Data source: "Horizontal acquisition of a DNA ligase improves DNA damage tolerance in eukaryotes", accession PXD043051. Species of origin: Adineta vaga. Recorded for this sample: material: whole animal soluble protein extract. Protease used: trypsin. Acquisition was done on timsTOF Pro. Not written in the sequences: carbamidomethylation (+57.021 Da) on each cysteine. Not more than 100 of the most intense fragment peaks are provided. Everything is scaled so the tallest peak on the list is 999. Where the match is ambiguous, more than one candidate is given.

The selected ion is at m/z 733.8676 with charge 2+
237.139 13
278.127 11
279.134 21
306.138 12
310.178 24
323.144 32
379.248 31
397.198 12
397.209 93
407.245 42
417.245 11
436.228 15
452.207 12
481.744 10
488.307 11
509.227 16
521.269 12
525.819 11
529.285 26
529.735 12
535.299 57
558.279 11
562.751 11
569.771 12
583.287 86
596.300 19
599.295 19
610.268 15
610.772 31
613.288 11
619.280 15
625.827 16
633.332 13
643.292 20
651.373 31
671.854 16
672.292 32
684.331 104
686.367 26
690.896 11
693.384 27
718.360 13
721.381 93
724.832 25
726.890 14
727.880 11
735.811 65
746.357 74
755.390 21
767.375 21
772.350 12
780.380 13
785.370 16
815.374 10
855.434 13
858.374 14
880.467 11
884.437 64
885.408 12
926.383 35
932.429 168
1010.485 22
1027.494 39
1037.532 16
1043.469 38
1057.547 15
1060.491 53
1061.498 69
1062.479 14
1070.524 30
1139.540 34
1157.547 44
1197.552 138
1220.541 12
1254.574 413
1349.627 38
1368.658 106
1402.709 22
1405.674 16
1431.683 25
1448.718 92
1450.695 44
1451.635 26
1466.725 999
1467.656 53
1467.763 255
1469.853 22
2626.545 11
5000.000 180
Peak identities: 310.178 y2+, 323.144 internal GHQ, 379.248 a4+, 397.209 y3+, 407.245 b4+, 436.228 internal IGHQ, 452.207 internal HQW, 509.227 internal GHQW, 535.299 b5+, 583.287 y4+, 619.280 y9-NH3++, 684.331 y10++, 693.384 a6+, 721.381 b6+, 746.357 y5+, 884.437 b7+, 932.429 y6+, 1043.469 y7-NH3+, 1060.491 y7+, 1061.498 y7+ 13C, 1070.524 b8+, 1139.540 b9-H2O+, 1157.547 b9+, 1197.552 y8+, 1254.574 y9+, 1349.627 y10-H2O+, 1466.725 precursor+
Shortlist:
- VIGHQWYWSYK | confident
Molecular formula: C73H95N17O16
Calculated monoisotopic mass: 1465.7143 Da
Matched intensity: 62%
Backbone bonds with an ion: 9 of 10
Protein match: Cytochrome c oxidase subunit 2 (COX2, J7KCM5)
Measured neutral mass: 1465.721 Da